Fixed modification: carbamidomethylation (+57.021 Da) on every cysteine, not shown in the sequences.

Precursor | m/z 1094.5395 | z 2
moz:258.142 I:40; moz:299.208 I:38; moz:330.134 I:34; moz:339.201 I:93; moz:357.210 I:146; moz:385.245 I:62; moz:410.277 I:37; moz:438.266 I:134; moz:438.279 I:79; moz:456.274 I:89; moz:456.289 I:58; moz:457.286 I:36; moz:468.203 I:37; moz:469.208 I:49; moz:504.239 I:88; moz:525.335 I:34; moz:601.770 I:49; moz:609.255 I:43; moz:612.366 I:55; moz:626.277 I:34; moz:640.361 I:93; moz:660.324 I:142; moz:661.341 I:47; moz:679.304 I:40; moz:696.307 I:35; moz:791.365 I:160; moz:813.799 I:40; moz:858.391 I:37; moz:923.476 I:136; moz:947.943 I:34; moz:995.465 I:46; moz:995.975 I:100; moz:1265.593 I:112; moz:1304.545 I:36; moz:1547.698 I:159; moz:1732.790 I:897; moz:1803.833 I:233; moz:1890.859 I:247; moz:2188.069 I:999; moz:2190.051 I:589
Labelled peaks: 504.239 = y4 | 660.324 = y6 | 791.365 = y7 | 1265.593 = y11 | 1732.790 = y16 | 1803.833 = y17 | 1890.859 = y18 | 995.465 = y19^2 | 385.245 = b4 | 456.274 = b5 | 640.361 = b7 | 923.476 = b10 | 858.391 = y16-NH3^2 | 438.266 = b5-H2O | 612.366 = a7 | 2188.069 = precursor | 258.142 = int VSA | 357.210 = int VVSA | 468.203 = int PSPDA | 995.975 = y19^2+i
Call: VVVSAPSPDAPMFVMGVNQDK
Assignment confidence: 0.90
Modifications: none
Chemical formula: C96H154N24O30S2
Monoisotopic mass: 2187.0704 Da
Precursor mass error: -2.7 ppm
Intensity explained: 71%
Backbone bonds with an ion: 9 of 20
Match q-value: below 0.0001
Precursor neutral mass: 2187.064 Da
Residues the ladder does not order: P6-S7, P8-A10, P11-V14, G16-V17, N18-K21

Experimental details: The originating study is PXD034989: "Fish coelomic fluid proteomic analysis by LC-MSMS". The protease used was trypsin. Spectra from timsTOF Pro.